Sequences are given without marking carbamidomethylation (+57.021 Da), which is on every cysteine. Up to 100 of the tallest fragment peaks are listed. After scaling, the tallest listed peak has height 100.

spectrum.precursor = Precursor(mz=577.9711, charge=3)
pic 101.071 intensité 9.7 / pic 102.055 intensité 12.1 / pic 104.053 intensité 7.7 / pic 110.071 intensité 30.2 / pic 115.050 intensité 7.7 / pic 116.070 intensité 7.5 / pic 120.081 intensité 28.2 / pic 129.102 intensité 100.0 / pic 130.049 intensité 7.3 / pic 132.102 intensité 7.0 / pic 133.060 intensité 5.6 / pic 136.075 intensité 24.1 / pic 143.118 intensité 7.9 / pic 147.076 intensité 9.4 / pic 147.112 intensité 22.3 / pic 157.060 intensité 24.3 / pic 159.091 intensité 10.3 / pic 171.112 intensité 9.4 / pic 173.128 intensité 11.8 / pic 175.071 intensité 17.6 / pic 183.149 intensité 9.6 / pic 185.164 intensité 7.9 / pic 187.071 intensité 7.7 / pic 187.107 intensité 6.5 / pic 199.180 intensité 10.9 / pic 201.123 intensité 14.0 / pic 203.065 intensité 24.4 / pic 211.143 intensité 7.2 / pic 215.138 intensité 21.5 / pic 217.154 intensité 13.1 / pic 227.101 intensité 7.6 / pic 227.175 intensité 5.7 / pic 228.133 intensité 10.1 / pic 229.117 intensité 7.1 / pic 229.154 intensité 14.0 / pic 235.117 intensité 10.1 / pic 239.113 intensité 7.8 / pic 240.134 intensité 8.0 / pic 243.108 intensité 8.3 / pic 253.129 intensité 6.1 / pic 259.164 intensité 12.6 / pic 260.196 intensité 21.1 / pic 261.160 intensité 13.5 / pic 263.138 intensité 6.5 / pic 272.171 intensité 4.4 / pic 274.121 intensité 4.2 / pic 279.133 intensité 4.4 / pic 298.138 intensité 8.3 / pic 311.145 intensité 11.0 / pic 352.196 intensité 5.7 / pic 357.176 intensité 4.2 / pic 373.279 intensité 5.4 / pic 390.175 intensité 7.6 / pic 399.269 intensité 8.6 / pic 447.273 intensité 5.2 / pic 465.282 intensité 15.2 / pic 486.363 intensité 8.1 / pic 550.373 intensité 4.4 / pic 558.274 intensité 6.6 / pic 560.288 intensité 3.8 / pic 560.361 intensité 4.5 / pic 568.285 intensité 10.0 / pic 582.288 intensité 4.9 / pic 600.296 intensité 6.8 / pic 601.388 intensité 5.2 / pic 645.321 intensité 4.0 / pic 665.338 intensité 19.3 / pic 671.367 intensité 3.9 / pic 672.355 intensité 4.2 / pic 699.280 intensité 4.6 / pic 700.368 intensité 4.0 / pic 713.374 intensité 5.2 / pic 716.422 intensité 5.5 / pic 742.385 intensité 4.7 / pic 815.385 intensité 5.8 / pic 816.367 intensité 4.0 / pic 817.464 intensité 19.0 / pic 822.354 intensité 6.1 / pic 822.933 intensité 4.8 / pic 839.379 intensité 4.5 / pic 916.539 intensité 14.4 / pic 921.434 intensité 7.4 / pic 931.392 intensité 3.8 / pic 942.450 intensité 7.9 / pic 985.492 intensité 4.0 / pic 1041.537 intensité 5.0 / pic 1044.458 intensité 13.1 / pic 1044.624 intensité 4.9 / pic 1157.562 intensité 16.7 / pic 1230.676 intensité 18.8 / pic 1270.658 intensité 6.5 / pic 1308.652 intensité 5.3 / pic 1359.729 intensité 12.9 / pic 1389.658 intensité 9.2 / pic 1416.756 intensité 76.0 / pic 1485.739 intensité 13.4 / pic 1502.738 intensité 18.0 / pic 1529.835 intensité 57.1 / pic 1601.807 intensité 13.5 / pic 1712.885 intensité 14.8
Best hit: SDLGEGEKVTDDIIIK
Reliability: 99%
PTMs: none | Calculated mass: 1730.8938 Da | Mass error: -1.3 ppm | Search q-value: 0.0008 | Protein: Plastin-1 (Pls1, Q3V0K9) | Protein positions: 510-525 | Taxon: Mus musculus | Order not shown by the fragments: E5-E7
Labelled peaks: imm. E (102.055) | y1-H2O (129.102) | y1 (147.112) | a2 (175.071) | b2 (203.065) | y2 (260.196) | b3-H2O (298.138) | int LGEG (357.176) | y3 (373.279) | y4 (486.363) | y5 (601.388) | y12-H2O 2+ (671.367) | y13-NH3 2+ (700.368) | y6 (716.422) | b8 (816.367) | y7 (817.464) | y15 2+ (822.933) | y8 (916.539) | y9 (1044.624) | y12 (1359.729) | y13 (1416.756) | y14 (1529.835)

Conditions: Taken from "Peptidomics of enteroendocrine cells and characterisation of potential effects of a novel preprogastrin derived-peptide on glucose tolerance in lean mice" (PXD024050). Sample source (organism): Mus musculus. Undigested sample; no protease applied. Mass spectrometer used: Q Exactive.